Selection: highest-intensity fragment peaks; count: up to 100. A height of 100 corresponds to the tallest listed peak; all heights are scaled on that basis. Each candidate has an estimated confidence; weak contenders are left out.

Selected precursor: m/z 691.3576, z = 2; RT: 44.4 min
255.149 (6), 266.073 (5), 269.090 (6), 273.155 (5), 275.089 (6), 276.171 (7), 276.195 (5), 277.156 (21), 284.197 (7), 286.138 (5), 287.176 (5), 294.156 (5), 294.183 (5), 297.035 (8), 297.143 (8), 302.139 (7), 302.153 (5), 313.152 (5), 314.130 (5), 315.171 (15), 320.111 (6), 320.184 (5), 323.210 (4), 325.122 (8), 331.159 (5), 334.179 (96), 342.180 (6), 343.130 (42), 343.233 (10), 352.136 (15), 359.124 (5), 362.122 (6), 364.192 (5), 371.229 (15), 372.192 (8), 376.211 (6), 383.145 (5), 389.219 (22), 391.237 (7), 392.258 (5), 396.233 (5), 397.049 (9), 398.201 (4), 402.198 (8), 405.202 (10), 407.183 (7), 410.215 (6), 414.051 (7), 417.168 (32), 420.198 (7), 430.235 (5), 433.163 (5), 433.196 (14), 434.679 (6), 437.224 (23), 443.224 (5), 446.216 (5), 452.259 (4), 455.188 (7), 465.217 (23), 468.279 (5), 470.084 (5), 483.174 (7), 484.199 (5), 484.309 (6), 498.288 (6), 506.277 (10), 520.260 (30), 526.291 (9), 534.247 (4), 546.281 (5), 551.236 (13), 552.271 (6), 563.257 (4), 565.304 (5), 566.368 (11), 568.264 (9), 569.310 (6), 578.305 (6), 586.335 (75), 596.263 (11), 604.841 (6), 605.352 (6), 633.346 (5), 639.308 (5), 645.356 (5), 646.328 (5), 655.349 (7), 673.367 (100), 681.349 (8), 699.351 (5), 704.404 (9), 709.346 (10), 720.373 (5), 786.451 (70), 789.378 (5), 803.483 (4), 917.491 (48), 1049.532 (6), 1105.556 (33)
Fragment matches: 276.171 (y2), 586.335 (y5), 673.367 (y6), 786.451 (y7), 917.491 (y8), 1105.556 (y10), 277.156 (b2), 334.179 (b3), 465.217 (b4), 596.263 (b5), 709.346 (b6), 569.310 (y5-NH3), 437.224 (a4), 568.264 (a5), 681.349 (a6), 315.171 (NVT internal), 320.111 (GMM internal), 352.136 (YGM internal), 433.196 (GMML internal), 483.174 (YGMM internal)
Leading candidate: LYGMMLSPNVTR - almost certain
Mods: none | Theoretical neutral mass: 1380.6894 Da | Precursor error: +8.2 ppm | Backbone bonds with an ion: 7 of 11 | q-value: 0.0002 | Measured neutral mass: 1380.701 Da | Order taken from the database: L1-Y2, P8-V10, T11-R12

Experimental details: Derived from Hordeum vulgare. Formaldehyde-fixed flow-sorted chromosomes were decrosslinked by heat, DNA digested by nuclease, proteins digested with trypsin in-gel or in-solution, peptides fractionated by SCX or reversed-phase microgradient, then nanoLC-MS/MS on a maXis UHR-Q-TOF, top-5 data-dependent CID. Sample details: strain: Morex. Digestion enzyme: trypsin. Instrument used: maXis.